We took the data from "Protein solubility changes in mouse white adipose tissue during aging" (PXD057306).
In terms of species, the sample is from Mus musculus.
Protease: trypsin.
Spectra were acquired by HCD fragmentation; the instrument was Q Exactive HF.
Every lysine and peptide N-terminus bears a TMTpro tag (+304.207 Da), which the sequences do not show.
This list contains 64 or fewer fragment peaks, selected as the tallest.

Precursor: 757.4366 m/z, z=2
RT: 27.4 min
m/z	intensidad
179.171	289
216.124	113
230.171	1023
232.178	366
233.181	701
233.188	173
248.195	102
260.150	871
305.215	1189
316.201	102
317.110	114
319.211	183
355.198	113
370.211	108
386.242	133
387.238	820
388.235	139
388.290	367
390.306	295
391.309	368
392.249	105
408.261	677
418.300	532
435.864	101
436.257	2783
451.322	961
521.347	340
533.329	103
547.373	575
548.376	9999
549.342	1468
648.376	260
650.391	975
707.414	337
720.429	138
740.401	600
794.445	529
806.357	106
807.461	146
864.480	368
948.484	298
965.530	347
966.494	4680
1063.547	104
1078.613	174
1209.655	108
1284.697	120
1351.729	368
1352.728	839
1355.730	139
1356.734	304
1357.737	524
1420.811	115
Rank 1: MLTGSGDPK, 99%
Formula: C53[13C]14H114N12[15N]4O20S
Error: +7.9 ppm
Intensity explained: 70%
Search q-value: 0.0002
Source protein: Cytochrome b-c1 complex subunit 6, mitochondrial (Uqcrh, P99028)
Protein positions: 9-17
Organism: Mus musculus
Observed mass: 1512.859 Da
Stretches of unproven order: G6-D7
Labelled peaks: y2 = 548.376; b7 = 966.494; b1 = 436.257; b2 = 549.342; cleaved tag = 305.215; b3 = 650.391; y1 = 451.322; a1 = 408.261; b5 = 794.445; y6 = 864.480; y7 = 965.530; a2 = 521.347; b4 = 707.414; b7-H2O = 948.484; y8 = 1078.613; y5 = 807.461; y4 = 720.429; int GSGD = 317.110; b8 = 1063.547